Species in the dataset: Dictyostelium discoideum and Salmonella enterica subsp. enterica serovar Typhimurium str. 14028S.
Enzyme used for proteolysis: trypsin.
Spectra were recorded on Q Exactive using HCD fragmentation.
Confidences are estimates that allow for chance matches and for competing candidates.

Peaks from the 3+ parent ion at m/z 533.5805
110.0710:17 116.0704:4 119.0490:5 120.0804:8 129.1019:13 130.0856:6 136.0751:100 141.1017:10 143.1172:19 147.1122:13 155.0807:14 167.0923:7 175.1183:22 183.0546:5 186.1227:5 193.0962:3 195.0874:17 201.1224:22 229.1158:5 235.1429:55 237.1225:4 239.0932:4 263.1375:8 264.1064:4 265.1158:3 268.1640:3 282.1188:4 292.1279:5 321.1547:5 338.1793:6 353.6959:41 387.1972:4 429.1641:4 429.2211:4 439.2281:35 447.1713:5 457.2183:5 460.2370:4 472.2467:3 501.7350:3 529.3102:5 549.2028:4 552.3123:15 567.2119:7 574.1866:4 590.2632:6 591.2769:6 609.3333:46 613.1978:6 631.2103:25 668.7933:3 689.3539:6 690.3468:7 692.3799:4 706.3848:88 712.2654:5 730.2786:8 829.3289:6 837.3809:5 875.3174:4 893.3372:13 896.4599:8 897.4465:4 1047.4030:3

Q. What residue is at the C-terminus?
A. R, arginine.

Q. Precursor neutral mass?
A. 1597.720 Da, obtained as 3 × (m/z − 1.00728).

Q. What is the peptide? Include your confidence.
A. YVGHSM(+15.99)SDPGITYR [99%]

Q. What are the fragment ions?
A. 110.0710: imm(H), 136.0751: imm(Y), 155.0807: int. PG, 167.0923: int. GH-CO, 175.1183: y1, 195.0874: int. GH, 229.1158: b4^2+, 235.1429: a2, 237.1225: int. TY-CO, 263.1375: b2, 264.1064: int. GHS-H2O, 265.1158: int. TY, 268.1640: int. PGI, 282.1188: int. GHS, 321.1547: y2-NH3, 338.1793: y2, 353.6959: y6^2+, 429.2211: a4, 439.2281: y3, 447.1713: b8^2+, 457.2183: b4, 552.3123: y4, 609.3333: y5, 668.7933: y12^2+, 689.3539: y6-NH3, 706.3848: y6, 875.3174: b8-H2O, 893.3372: b8, 1047.4030: b10